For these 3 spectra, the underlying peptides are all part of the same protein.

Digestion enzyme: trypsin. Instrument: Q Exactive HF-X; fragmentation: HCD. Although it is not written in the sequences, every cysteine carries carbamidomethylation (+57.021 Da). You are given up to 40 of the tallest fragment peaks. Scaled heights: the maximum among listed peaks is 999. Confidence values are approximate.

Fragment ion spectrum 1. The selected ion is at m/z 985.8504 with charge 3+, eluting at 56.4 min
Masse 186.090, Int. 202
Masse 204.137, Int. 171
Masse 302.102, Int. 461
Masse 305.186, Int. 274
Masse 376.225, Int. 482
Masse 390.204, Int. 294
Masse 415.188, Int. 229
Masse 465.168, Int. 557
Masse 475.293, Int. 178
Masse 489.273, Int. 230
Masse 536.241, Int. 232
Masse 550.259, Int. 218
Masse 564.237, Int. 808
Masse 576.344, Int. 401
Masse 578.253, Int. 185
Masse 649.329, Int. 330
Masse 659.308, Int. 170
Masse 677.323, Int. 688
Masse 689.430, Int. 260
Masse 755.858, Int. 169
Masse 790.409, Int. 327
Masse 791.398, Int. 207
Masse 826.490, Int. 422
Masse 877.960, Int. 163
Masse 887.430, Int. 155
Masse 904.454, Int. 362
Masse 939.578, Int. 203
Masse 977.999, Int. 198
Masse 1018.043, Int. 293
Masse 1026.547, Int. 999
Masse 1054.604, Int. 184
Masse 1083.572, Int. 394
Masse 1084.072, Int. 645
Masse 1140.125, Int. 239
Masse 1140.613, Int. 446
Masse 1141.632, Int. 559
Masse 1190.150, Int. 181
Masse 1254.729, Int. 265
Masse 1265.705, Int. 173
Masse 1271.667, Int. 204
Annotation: 305.19 -> y3 | 376.23 -> y4 | 475.29 -> y5 | 576.34 -> y6 | 689.43 -> y7 | 826.49 -> y8 | 939.58 -> y9 | 1054.60 -> y10 | 1141.63 -> y11 | 1254.73 -> y12 | 877.96 -> y16++ | 1026.55 -> y19++ | 1083.57 -> y20++ | 1140.13 -> y21++ | 415.19 -> b4 | 578.25 -> b5 | 677.32 -> b6 | 790.41 -> b7 | 904.45 -> b8 | 1018.04 -> y19-NH3++ | 659.31 -> b6-H2O | 887.43 -> b8-NH3 | 550.26 -> a5 | 649.33 -> a6 | 302.10 -> internal N(deam)GE | 465.17 -> internal N(deam)GEY | 1084.07 -> y20++ M+1
ID: IN(deam)GEYVINPTVEQNELSDIHLTVAGTK
Confidence: fairly confident
Not ruled out: none

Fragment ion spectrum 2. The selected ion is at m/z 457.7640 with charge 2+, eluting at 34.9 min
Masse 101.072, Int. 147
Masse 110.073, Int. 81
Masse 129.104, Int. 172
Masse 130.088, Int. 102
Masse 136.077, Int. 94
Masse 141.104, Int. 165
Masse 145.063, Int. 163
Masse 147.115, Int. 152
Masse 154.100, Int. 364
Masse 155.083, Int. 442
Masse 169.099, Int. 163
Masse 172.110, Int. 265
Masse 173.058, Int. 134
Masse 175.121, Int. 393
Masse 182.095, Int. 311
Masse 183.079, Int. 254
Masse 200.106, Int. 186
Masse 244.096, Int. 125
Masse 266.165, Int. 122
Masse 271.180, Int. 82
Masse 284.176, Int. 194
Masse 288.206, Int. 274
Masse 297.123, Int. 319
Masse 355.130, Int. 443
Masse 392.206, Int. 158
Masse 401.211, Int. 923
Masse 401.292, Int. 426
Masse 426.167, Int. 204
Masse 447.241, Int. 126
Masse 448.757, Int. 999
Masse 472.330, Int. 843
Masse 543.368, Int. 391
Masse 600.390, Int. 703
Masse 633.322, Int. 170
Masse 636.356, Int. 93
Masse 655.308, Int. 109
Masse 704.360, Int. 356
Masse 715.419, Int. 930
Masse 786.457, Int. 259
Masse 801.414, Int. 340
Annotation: 175.12 -> y1 | 288.21 -> y2 | 401.29 -> y3 | 472.33 -> y4 | 543.37 -> y5 | 600.39 -> y6 | 715.42 -> y7 | 786.46 -> y8 | 200.11 -> b2 | 271.18 -> y2-NH3 | 182.10 -> b2-H2O | 183.08 -> b2-NH3 | 297.12 -> b3-H2O | 355.13 -> b4-NH3 | 426.17 -> b5-NH3 | 101.07 -> a1 | 172.11 -> a2 | 448.76 -> precursor-H2O++ | 145.06 -> internal N(deam)G-CO | 173.06 -> internal N(deam)G | 244.10 -> internal AN(deam)G
ID: QAN(deam)GAALIR
Confidence: confident
Not ruled out: none

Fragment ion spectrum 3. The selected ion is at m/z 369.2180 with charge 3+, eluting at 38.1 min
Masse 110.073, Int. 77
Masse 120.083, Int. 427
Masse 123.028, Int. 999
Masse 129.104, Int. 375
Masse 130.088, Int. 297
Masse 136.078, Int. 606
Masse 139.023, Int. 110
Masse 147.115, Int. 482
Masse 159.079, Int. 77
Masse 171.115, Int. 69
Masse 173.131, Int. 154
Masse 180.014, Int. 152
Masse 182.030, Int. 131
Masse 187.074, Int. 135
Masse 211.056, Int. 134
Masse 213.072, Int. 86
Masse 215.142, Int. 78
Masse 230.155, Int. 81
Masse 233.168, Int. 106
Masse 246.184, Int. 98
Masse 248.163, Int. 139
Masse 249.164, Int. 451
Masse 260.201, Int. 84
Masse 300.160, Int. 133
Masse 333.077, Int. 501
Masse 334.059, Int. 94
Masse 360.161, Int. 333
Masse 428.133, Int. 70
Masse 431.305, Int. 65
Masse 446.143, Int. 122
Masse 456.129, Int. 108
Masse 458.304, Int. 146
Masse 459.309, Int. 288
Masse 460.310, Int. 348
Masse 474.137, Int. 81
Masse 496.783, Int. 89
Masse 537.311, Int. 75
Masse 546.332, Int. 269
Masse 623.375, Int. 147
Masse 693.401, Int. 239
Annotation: 147.12 -> y1 | 246.18 -> y2 | 431.31 -> y4 | 546.33 -> y5 | 693.40 -> y6 | 496.78 -> y9++ | 171.12 -> b2 | 300.16 -> b3 | 129.10 -> y1-H2O | 130.09 -> y1-NH3 | 120.08 -> imm(F)
ID: IGEIFN(deam)GKVK
Confidence: confident
Not ruled out: none

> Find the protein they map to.
Polyribonucleotide nucleotidyltransferase (pnp, A0A7Z8CYB3, Carnobacterium divergens).

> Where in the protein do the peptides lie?
QANGAALIR (26-34), INGEYVINPTVEQNELSDIHLTVAGTK (156-182), IGEIFNGKVK (625-634).

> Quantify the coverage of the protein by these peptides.
They cover 6% of the protein, 46 of its 710 residues.